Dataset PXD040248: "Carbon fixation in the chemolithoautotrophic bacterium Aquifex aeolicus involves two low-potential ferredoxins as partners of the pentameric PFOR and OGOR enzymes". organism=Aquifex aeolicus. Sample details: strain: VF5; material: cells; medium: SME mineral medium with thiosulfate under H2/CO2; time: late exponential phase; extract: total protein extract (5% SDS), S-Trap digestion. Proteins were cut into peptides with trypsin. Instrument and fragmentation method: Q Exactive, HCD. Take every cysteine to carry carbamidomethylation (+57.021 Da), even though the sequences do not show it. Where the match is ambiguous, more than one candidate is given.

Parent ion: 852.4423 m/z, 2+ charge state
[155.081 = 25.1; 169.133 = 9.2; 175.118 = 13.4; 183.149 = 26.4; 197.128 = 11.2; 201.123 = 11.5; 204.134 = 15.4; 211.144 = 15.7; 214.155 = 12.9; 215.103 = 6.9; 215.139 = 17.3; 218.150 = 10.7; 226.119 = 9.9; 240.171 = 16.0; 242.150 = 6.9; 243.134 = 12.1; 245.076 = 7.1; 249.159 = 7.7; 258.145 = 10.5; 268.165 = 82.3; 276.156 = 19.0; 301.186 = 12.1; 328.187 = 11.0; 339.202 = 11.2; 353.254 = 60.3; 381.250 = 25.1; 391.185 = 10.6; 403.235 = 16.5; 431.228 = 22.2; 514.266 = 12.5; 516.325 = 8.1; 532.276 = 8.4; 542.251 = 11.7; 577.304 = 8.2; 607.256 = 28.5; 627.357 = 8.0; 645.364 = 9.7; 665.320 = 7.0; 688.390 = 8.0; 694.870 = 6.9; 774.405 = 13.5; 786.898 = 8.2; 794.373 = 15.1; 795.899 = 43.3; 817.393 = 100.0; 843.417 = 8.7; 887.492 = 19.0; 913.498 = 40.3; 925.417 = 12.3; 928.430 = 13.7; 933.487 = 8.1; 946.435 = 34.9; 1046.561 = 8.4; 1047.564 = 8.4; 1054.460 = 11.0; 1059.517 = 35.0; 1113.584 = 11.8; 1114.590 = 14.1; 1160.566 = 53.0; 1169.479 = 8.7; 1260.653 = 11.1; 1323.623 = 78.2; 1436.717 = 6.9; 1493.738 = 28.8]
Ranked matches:
#1 LPGIYTLEPISEDEK (99%)
Modifications: none | Chemical formula: C77H122N16O27 | Calculated mass: 1702.8665 Da | Intensity explained: 69% | Backbone bonds with an ion: 11 of 14 | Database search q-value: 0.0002 | Measured neutral mass: 1702.870 Da | Cleavage: one end was not made by the enzyme
Peak identities: 155.081 is int(PG) | 183.149 is a2+ | 197.128 is int(TL-H2O) | 201.123 is int(IS) | 211.144 is b2+ | 215.139 is int(TL) | 240.171 is a3+ | 243.134 is int(LE) | 245.076 is int(ED) | 258.145 is y2-H2O+ | 268.165 is b3+ | 276.156 is y2+ | 353.254 is a4+ | 381.250 is b4+ | 391.185 is y3+ | 431.228 is int(PGIY) | 532.276 is int(PGIYT) | 607.256 is y5+ | 627.357 is b6-H2O+ | 645.364 is b6+ | 786.898 is y14-H2O++ | 795.899 is y14++ | 817.393 is y7+ | 887.492 is b8+ | 928.430 is y8-H2O+ | 946.435 is y8+ | 1059.517 is y9+ | 1160.566 is y10+ | 1323.623 is y11+ | 1436.717 is y12+ | 1493.738 is y13+